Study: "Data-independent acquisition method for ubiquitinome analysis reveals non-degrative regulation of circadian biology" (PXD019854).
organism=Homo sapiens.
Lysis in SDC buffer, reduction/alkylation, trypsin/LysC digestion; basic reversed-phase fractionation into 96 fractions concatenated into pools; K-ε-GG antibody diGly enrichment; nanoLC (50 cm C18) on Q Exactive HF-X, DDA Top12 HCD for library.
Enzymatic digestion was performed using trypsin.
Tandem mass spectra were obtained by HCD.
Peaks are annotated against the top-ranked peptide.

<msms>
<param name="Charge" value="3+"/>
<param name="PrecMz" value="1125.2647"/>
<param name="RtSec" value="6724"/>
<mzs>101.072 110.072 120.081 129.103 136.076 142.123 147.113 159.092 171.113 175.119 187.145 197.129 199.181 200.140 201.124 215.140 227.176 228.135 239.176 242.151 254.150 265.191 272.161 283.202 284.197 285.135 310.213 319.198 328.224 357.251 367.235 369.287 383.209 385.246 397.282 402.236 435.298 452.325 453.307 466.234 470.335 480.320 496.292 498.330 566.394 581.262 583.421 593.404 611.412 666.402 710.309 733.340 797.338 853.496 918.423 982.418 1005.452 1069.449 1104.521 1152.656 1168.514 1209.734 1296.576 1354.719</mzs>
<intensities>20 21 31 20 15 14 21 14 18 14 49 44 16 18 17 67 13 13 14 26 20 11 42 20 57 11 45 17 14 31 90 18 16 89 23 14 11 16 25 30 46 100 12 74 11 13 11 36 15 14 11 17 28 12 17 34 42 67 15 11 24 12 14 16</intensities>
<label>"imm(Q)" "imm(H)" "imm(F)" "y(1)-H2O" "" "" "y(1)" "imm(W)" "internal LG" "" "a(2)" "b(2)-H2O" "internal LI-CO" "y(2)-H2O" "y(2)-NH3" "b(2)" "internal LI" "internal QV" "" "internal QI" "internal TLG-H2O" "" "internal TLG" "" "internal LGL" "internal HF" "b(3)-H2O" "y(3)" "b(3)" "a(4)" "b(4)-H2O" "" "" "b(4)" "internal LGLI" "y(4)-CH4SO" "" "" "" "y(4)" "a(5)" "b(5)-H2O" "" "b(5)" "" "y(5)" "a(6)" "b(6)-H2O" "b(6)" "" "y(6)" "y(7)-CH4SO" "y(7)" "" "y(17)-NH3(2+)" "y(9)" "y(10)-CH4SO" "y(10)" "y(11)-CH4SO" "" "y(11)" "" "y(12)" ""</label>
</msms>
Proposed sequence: LTLGLIWTIILHFQISDIQVSGQSEDM[Oxidation]TAK
Match probability: 0.99
Modified residues: oxidation on M27
Elemental formula: C152H245N37O47S
Calculated monoisotopic mass: 3372.7639 Da
Precursor error: +2.5 ppm
Bond coverage: 15 of 29
Protein's organism: Homo sapiens
Precursor neutral mass: 3372.772 Da
Order taken from the database: L1-T2, W7-I18, G22-Q23, T28-A29